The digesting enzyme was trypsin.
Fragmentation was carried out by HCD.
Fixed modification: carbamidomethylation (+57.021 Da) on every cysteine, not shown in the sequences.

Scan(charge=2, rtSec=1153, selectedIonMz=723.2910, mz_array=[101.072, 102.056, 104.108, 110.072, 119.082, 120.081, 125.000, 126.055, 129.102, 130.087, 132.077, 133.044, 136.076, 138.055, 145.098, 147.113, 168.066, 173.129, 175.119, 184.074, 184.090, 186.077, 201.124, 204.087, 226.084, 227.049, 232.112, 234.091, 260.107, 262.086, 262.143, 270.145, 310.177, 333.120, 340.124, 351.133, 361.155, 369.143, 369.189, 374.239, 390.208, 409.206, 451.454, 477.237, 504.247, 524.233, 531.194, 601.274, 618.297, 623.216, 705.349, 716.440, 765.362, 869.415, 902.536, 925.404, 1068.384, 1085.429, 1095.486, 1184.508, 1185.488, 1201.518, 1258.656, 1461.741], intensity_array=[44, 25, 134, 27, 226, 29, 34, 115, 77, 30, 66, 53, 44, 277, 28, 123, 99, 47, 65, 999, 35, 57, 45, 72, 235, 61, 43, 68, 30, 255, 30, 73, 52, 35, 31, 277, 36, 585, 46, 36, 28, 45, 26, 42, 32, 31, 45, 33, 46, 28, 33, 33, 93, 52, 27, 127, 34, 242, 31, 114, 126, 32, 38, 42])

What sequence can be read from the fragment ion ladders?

At charge 2+, a precursor m/z of 723.2910 gives a neutral mass of 1444.567 Da.

y ions read from the C-terminal end; the starting point is water plus a proton (19.018):
y1 175.119: +156.101 = R
y3 390.208: +215.089 = a gap (could be N + T, or Q + S, in either order)
y4 504.247: +114.039 = N
y5 618.297: +114.050 = N
y6 765.362: +147.065 = F
y7 925.404: +160.042 = C(+57.02)
y8 1085.429: +160.025 = C(+57.02)
y9 1184.508: +99.079 = V
Subtract the last y ion from the whole peptide (MH+): 261.07 = a gap (could be C(+57.02) + T, or M(+15.99) + N, in either order)

b series, N-terminal residue first, counted from a proton (1.007):
b2 262.086: +261.079 = a gap (could be C(+57.02) + T, or M(+15.99) + N, in either order)
b3 361.155: +99.069 = V

From these steps alone: [gap 261.079]VCCFNN[gap 215.089]R.

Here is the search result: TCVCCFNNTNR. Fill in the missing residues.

261.079 = TC[Carbamidomethyl] (calculated 261.078)
215.089 = TN (calculated 215.091)
Whole peptide: calculated 1444.565 Da, measured 1444.567.

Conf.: confident, 99%
Fragment annotation: 120.081 imm F, 133.044 imm C(cam), 175.119 y1, 234.091 a2, 262.086 b2, 361.155 b3, 390.208 y3, 504.247 y4, 601.274 y5-NH3, 618.297 y5, 765.362 y6, 925.404 y7, 1068.384 y8-NH3, 1085.429 y8, 1184.508 y9